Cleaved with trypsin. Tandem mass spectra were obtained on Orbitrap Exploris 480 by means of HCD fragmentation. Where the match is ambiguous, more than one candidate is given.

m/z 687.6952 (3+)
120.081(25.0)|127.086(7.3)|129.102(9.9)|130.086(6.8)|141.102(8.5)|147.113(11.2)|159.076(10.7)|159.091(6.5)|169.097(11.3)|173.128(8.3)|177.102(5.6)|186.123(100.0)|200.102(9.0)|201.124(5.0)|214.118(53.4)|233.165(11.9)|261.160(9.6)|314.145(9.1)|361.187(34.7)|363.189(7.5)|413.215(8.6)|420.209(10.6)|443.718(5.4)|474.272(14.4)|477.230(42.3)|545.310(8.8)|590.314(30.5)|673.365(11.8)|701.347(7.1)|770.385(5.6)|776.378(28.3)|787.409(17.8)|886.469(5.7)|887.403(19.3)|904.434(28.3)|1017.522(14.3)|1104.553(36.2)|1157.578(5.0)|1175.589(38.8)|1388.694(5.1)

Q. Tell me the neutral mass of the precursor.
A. Multiplying (m/z − 1.00728) by 3 gives a neutral mass of 2060.064 Da.

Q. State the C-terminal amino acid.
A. Lysine (K)

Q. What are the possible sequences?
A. NVFIAQNVASLQE[+57.0215]LGGSEK, 90%

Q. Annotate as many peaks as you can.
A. 147.11 = y1, 363.19 = y3, 420.21 = y4, 477.23 = y5, 590.31 = y6, 776.38 = y7, 904.43 = y8, 1017.52 = y9, 1104.55 = y10, 1175.59 = y11, 1388.69 = y13, 214.12 = b2, 361.19 = b3, 474.27 = b4, 545.31 = b5, 673.37 = b6, 787.41 = b7, 129.10 = y1-H2O, 130.09 = y1-NH3, 887.40 = y8-NH3, 443.72 = y8-H2O^2+, 1157.58 = y11-H2O, 770.39 = b7-NH3, 186.12 = a2, 159.08 = int(AS), 173.13 = int(SL-CO), 200.10 = int(AQ), 201.12 = int(SL), 233.17 = int(FI-CO), 261.16 = int(FI), 314.15 = int(AQN), 413.22 = int(AQNV), 120.08 = Imm-F

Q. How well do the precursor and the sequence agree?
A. Expected m/z 687.6919; deviation +4.8 ppm.

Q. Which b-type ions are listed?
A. b2, b3, b4, b5, b6 and b7.